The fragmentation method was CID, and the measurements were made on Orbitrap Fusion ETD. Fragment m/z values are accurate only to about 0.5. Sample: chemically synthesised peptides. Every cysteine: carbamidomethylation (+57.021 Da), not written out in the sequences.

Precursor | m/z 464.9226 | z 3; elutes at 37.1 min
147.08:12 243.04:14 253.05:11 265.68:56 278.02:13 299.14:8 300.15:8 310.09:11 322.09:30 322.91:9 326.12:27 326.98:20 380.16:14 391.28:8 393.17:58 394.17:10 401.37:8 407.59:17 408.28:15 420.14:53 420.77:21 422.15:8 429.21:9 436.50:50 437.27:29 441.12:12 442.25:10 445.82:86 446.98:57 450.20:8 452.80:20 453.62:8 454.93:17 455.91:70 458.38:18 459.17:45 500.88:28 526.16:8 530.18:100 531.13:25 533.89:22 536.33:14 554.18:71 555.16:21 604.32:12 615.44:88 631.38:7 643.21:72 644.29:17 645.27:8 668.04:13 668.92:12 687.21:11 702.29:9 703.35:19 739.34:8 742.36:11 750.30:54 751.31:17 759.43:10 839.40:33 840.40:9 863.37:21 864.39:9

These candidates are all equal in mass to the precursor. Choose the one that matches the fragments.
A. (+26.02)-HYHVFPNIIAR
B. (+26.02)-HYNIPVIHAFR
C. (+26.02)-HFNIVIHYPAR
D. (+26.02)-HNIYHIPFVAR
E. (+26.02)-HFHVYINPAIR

B
Matched b and y fragment ions: 3 for A, 19 for B, 5 for C, 7 for D and 2 for E.

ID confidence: probable
Marked peaks: {"322.09": "y2", "393.17": "y3", "530.18": "y4", "265.68": "y4++", "643.21": "y5", "742.36": "y6", "839.40": "y7", "420.14": "y7++", "533.89": "y9++", "615.44": "y10++", "441.12": "b3", "554.18": "b4", "326.12": "b5++", "750.30": "b6", "863.37": "b7", "500.88": "b8++", "536.33": "b9++", "299.14": "a2", "526.16": "a4", "459.17": "precursor-H2O+++", "394.17": "y3 13C", "531.13": "y4 13C", "555.16": "b4 13C", "644.29": "y5 13C", "751.31": "b6 13C", "840.40": "y7 13C", "864.39": "b7 13C"}